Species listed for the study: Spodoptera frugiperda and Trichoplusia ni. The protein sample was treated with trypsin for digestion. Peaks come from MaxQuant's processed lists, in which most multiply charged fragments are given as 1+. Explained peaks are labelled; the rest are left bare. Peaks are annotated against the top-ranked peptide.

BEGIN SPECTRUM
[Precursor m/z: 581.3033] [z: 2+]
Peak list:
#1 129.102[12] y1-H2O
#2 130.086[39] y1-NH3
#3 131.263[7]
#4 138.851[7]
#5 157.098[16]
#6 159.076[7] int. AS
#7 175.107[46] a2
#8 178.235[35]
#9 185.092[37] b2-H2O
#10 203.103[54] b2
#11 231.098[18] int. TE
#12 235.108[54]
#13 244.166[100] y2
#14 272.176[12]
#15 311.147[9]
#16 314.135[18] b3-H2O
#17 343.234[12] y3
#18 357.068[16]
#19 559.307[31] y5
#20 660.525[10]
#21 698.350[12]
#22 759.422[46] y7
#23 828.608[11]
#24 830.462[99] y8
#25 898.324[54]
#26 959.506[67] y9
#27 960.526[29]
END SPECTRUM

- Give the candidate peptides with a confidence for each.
  TTEASITDVPK, high, 99%

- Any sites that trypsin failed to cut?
  No, none.

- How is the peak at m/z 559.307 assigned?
  The ion y5 gives the peak at m/z 559.307; it corresponds to the last 5 residues (TDVPK), charge 1+.